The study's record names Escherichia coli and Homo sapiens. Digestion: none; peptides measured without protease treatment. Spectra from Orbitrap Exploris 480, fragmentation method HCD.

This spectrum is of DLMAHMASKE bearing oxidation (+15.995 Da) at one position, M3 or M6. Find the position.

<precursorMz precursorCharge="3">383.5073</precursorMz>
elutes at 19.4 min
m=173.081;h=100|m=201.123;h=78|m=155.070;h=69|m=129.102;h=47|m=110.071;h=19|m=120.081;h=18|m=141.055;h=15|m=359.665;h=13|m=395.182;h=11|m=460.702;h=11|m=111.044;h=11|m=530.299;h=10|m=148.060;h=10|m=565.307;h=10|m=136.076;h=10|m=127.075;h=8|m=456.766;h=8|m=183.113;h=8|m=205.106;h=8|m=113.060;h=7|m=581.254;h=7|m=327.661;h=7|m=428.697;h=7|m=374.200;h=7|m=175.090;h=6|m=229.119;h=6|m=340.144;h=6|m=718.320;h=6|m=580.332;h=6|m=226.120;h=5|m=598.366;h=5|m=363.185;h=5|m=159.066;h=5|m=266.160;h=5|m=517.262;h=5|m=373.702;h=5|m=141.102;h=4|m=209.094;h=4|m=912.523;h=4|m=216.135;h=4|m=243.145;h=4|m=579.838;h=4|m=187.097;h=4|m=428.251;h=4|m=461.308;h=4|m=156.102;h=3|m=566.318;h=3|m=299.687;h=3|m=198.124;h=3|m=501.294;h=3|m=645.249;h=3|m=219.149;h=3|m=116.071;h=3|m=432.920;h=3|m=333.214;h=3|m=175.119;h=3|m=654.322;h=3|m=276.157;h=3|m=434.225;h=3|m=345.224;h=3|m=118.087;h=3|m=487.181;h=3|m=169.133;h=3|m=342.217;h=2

Modified at M6: DLMAHM[Oxidation]ASKE. The signal assigned to y6^2+ at 359.665, y7^2+ at 395.182 and y5 at 581.254 is compatible with M6 and not with M3.

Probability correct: 0.99
Ion assignments:
ion	m/z
a2	201.123
immonium H	110.071
y6^2+	359.665
y7^2+	395.182
y8^2+	460.702
y1	148.060
y5	581.254
y6-64^2+	327.661
b2	229.119
int. MAH	340.144
y6	718.320
y3	363.185
y5-64	517.262
y6-64	654.322
y2	276.157
y4	434.225
int. MAHM[Oxidation]	487.181